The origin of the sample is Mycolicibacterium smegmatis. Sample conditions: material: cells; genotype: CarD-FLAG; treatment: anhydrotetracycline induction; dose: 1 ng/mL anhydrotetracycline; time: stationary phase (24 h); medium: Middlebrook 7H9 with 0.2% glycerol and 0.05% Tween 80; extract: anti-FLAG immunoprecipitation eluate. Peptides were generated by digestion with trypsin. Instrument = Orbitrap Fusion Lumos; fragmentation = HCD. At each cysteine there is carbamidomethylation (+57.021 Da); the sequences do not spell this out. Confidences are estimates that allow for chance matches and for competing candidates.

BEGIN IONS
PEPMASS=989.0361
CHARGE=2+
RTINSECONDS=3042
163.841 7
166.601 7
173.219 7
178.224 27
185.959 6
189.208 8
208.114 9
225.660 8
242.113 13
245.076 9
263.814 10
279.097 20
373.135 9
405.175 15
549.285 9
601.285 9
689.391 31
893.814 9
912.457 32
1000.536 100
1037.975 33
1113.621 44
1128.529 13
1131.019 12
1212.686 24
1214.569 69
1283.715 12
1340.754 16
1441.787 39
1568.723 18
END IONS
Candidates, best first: {"ASTYITGAVIPVDGGVSTIR": "highly likely, 90%"}
Modified residues: none
Monoisotopic mass: 1976.0579 Da
Share of listed intensity explained: 47%
Neutral mass: 1976.058 Da
Order not fixed by the main ion series: A1-I5, P11-D13, G14-R20
Ion assignments:
689.391  y7
1000.536  y10
1113.621  y11
1212.686  y12
1283.715  y13
1340.754  y14
1441.787  y15
242.113  b3-H2O
405.175  b4-H2O